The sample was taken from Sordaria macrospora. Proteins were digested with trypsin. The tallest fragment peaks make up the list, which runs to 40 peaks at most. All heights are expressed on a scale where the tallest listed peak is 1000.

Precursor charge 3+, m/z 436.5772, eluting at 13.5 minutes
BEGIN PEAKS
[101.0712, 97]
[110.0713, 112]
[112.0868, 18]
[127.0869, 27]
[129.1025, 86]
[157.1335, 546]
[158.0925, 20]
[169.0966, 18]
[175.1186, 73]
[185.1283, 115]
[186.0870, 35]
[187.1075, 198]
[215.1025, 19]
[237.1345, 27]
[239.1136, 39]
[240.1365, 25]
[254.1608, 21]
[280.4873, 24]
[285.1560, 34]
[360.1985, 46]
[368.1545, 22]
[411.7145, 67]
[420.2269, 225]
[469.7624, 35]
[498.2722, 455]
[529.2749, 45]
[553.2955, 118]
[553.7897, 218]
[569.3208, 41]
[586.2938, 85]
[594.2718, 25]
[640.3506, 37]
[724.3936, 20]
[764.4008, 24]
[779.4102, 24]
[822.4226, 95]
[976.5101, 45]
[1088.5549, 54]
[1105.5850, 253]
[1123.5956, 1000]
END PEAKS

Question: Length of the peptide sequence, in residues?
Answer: A total of 12 residues.

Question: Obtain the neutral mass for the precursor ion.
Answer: The m/z less the proton mass (1.00728), all multiplied by 3, is 1306.710 Da.

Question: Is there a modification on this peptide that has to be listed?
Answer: Modifications to report: none.

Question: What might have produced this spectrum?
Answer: AIQGVPRPEQGR - 0.99

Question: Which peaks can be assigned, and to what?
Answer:
- 175.1186: y1
- 360.1985: y3
- 586.2938: y5
- 420.2269: y7(2+)
- 469.7624: y8(2+)
- 498.2722: y9(2+)
- 1123.5956: y10
- 185.1283: b2
- 158.0925: y1-NH3
- 822.4226: y7-NH3
- 411.7145: y7-NH3(2+)
- 1105.5850: y10-H2O
- 553.2955: y10-H2O(2+)
- 553.7897: y10-NH3(2+)
- 157.1335: a2
- 186.0870: internal QG
- 254.1608: internal PR
- 285.1560: internal QGV
- 101.0712: imm Q
- 112.0868: imm R-NH3

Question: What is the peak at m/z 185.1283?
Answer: mz=185.1283; ion=b2; description=the first 2 residues (AI), charge 1+